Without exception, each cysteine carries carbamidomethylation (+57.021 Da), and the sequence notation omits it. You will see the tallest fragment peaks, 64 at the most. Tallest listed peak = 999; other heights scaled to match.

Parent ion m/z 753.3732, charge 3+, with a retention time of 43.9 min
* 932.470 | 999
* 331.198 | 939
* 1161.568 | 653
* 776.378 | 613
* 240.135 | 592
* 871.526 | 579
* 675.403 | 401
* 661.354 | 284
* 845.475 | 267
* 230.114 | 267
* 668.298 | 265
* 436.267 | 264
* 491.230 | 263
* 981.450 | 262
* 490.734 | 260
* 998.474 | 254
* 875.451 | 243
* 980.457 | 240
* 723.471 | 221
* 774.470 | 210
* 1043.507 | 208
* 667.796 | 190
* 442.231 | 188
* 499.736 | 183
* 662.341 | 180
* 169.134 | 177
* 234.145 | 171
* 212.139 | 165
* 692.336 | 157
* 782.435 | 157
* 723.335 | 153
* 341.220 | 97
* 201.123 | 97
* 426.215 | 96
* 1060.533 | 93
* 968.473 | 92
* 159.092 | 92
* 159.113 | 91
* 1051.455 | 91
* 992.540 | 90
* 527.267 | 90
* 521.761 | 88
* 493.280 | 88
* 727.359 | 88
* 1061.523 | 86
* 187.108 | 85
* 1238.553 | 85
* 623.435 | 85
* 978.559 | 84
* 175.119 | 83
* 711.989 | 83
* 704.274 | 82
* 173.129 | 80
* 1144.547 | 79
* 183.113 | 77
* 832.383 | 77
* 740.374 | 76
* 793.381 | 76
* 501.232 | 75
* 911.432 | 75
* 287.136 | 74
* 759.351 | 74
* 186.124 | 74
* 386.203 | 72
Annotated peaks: Imm-W at 159.092; internal SV-CO at 159.113; internal VT-CO at 173.129; internal VT-H2O at 183.113; internal SV at 187.108; internal VT at 201.123; a2 at 212.139; internal TQ at 230.114; y2 at 234.145; b2 at 240.135; internal TQG at 287.136; y3 at 331.198; internal VTQG at 386.203; b3 at 426.215; y4-NH3 at 442.231; b9-H2O^2 at 490.734; b9-NH3^2 at 491.230; b9^2 at 499.736; y10-H2O^2 at 521.761; y6 at 661.354; b13^2 at 692.336; b6-NH3 at 723.335; b6 at 740.374; y7-NH3 at 759.351; y7 at 776.378; y8 at 875.451; b8 at 911.432; y9 at 932.470; b9-H2O at 980.457; b9-NH3 at 981.450; b9 at 998.474; y10-NH3 at 1043.507; y10 at 1060.533; y11-NH3 at 1144.547; y11 at 1161.568
Best match: (+26)-VNWKADGNSVTQGVDTTQPSK [probable]
Monoisotopic mass: 2257.0975 Da | Mass error: +0.1 ppm | Bonds covered: 13 of 20 | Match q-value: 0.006 | Neutral mass: 2257.098 Da | Residues whose order the peaks leave open: V1-N2, K4-D6, G7-N8, T16-Q18, S20-K21

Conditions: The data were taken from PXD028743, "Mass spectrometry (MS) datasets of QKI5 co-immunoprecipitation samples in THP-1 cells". The material is from Homo sapiens. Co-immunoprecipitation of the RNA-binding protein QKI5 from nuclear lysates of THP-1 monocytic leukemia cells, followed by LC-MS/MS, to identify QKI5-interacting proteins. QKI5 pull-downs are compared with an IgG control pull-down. The proteins underwent trypsin digestion. MS instrument: Q Exactive | fragmentation: HCD.